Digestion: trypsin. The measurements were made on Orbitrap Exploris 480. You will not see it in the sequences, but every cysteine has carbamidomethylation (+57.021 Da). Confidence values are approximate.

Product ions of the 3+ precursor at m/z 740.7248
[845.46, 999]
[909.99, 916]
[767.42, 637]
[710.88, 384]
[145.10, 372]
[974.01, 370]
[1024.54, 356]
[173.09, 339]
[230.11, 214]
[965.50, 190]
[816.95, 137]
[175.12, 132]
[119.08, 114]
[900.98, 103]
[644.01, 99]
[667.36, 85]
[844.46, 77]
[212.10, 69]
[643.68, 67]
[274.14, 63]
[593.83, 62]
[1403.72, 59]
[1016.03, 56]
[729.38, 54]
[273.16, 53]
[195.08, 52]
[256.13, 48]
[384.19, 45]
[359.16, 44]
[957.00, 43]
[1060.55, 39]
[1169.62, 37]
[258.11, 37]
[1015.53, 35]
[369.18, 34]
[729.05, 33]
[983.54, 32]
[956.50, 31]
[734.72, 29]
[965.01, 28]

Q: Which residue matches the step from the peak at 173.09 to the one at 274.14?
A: With a residue mass of 101.05, threonine (T) matches the gap of 101.05.

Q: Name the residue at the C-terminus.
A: R = arginine.

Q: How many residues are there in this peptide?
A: 20 residues long.

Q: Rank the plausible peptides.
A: TATQEGVISFWRGNTANVIR
Estimated probability: 99%
Other contenders: -

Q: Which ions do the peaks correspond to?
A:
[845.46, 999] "y15++"
[909.99, 916] "y16++"
[767.42, 637] "y13++"
[710.88, 384] "y12++"
[145.10, 372] "a2"
[974.01, 370] "y17++"
[1024.54, 356] "y18++"
[173.09, 339] "b2"
[230.11, 214] "internal TQ"
[965.50, 190] "y17-NH3++"
[816.95, 137] "y14++"
[175.12, 132] "y1"
[119.08, 114] "?"
[900.98, 103] "y16-H2O++"
[644.01, 99] "?"
[667.36, 85] "y11++"
[844.46, 77] "y8"
[212.10, 69] "internal TQ-H2O"
[643.68, 67] "?"
[274.14, 63] "b3"
[593.83, 62] "y10++"
[1403.72, 59] "y12-NH3"
[1016.03, 56] "y18-NH3++"
[729.38, 54] "?"
[273.16, 53] "?"
[195.08, 52] "?"
[256.13, 48] "b3-H2O"
[384.19, 45] "b4-H2O"
[359.16, 44] "internal TQE"
[957.00, 43] "?"
[1060.55, 39] "?"
[1169.62, 37] "y10-NH3"
[258.11, 37] "internal QE"
[1015.53, 35] "y18-H2O++"
[369.18, 34] "?"
[729.05, 33] "?"
[983.54, 32] "y9-NH3"
[956.50, 31] "?"
[734.72, 29] "precursor-H2O+++"
[965.01, 28] "y17-H2O++"

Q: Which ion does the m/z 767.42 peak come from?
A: Peak at m/z 767.42, assigned y13++: the last 13 residues (ISFWRGNTANVIR), charge 2+.

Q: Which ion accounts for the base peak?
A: The peak at m/z 845.46 is the ion y15++, which here means the last 15 residues (GVISFWRGNTANVIR), charge 2+.